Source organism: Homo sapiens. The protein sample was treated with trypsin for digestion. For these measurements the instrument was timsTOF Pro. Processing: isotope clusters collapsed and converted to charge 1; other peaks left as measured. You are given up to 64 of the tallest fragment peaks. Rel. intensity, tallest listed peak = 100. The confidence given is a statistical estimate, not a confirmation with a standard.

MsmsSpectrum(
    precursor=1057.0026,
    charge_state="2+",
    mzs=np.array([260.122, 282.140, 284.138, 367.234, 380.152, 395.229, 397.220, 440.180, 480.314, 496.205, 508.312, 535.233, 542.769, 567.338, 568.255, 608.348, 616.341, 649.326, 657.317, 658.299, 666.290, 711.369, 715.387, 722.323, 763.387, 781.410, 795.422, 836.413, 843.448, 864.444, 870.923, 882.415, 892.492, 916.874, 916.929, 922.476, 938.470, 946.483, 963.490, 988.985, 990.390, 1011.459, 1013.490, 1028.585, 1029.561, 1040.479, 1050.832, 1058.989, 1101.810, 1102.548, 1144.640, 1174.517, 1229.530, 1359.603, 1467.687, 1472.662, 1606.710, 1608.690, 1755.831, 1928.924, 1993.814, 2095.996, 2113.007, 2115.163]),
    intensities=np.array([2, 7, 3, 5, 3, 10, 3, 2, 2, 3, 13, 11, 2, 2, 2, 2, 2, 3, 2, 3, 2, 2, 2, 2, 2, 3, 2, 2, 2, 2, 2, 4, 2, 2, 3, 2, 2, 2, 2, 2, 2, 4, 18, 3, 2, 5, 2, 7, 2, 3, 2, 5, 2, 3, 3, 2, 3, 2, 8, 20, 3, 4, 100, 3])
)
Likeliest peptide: SPPLIGSESAYESFLSADDK (very high, 99%)
Precursor error: +0.4 ppm
Bonds covered: 10 of 19
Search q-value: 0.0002
Species: Homo sapiens
Ion assignments: 282.140 = b3, 367.234 = a4, 395.229 = b4, 480.314 = a5, 508.312 = b5, 535.233 = y5, 658.299 = y12-NH3^2, 722.323 = y13-H2O^2, 763.387 = b8-H2O, 781.410 = b8, 882.415 = y8, 1011.459 = y9, 1013.490 = y19^2, 1102.548 = b11, 1174.517 = y10, 1928.924 = y18, 2113.007 = p